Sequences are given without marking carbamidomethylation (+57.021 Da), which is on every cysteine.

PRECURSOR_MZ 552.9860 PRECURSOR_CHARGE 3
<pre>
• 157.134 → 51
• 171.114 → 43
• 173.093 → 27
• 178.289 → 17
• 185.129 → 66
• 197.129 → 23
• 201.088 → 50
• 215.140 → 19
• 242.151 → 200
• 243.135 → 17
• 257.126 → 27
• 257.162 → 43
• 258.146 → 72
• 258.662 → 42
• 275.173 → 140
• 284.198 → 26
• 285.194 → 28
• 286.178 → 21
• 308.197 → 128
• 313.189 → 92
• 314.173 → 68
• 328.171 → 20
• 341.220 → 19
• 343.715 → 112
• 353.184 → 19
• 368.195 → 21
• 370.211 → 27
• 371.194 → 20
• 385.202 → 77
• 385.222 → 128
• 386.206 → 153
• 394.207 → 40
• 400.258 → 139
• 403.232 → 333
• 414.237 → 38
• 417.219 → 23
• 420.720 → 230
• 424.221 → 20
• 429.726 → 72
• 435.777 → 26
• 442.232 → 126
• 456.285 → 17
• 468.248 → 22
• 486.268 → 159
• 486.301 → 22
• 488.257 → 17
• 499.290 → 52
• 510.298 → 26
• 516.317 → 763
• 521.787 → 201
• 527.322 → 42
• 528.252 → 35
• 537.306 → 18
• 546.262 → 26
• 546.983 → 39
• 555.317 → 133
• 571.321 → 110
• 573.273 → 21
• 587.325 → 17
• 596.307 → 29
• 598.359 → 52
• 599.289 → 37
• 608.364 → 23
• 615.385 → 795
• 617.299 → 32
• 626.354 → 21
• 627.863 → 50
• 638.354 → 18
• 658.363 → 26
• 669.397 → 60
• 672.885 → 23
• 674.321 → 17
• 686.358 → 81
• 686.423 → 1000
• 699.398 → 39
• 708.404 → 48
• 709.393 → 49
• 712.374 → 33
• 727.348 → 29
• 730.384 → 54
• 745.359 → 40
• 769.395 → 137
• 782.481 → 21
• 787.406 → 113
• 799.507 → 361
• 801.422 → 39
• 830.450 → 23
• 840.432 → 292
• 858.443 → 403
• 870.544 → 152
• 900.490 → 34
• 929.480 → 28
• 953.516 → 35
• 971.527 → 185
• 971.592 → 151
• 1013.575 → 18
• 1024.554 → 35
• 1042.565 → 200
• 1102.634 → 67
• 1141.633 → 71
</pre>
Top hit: AGIAEIMTALAVLQQK
Confidence: confident
Mods: none
Formula: C73H129N19O22S
Mass error: +4.9 ppm
Residues whose order the peaks leave open: A1-G2, Q15-K16
Matched peaks: 686.423 y6, 615.385 y5, 516.317 y4, 858.443 b9, 799.507 y7, 403.232 y3, 840.432 b9-H2O, 242.151 b3, 1042.565 b11, 971.527 b10, 386.206 y3-NH3, 870.544 y8, 971.592 y9, 275.173 y2, 400.258 y7++, 769.395 b8-H2O, 555.317 b6, 385.222 y3-H2O, 308.197 y5++, 442.232 b5, 787.406 b8, 343.715 y6++, 313.189 b4, 686.358 b7, 258.146 y2-NH3, 1141.633 b12, 314.173 int. IAE, 1102.634 y10, 185.129 int. IA, 669.397 y6-NH3, 499.290 y4-NH3, 598.359 y5-NH3, 157.134 int. IA-CO, 201.088 int. AE, 708.404 y13++, 257.162 y2-H2O, 171.114 int. GI, 527.322 a6, 258.662 y4++, 546.983 precursor-H2O+++, 699.398 y13-H2O++, 414.237 a5, 953.516 b10-H2O, 1024.554 b11-H2O, 285.194 a4, 173.093 int. TA, 257.126 int. QQ, 370.211 int. LQQ, 510.298 y14+++, 435.777 y8++, 284.198 int. LAV, 658.363 a7, 830.450 a9, 417.219 int. IMTA, 672.885 y12++, 608.364 y11++, 486.301 y9++, 782.481 y7-NH3, 286.178 int. TAL, 371.194 int. GIAE, 424.221 b5-H2O, 341.220 int. VLQ, 215.140 int. EI-CO, 537.306 b6-H2O, 243.135 int. EI

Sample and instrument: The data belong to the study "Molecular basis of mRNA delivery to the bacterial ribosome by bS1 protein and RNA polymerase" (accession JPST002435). Sample: Escherichia coli. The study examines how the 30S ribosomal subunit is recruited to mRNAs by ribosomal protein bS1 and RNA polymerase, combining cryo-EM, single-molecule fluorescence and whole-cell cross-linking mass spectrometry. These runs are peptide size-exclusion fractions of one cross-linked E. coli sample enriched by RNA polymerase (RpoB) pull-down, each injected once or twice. Sample conditions: fraction: peptide SEC fraction 8. Proteins were cut into peptides with trypsin. For these measurements the instrument was Orbitrap Fusion Lumos and fragmentation was done by HCD.